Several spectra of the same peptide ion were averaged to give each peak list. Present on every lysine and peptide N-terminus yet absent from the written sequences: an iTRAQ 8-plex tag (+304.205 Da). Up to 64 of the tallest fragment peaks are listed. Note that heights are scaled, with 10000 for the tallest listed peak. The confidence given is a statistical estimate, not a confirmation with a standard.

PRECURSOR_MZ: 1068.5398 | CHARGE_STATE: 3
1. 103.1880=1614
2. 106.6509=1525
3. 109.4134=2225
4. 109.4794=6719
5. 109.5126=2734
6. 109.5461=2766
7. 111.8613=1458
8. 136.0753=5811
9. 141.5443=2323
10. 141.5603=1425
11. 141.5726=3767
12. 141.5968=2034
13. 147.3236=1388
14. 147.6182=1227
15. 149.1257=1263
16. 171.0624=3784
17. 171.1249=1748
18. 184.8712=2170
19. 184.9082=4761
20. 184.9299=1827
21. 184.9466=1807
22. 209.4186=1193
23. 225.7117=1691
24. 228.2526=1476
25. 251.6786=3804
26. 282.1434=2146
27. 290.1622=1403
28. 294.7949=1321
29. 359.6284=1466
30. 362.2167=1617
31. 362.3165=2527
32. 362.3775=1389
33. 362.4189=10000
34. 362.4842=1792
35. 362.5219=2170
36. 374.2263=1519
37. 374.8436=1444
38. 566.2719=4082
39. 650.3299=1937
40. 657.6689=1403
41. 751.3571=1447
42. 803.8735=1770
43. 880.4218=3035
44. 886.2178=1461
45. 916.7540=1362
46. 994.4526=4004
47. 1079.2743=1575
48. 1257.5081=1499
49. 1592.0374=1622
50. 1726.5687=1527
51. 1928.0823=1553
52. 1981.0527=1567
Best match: SEETENIGYVIPTTVVSHFLTDYER, 0.60; alternatively none of these, 0.40
Fragment annotation: 136.0753: imm. Y, 650.3299: b_3, 751.3571: b_4, 880.4218: b_5, 994.4526: b_6

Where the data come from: The analysed material came from Arabidopsis thaliana. Fragmented using HCD.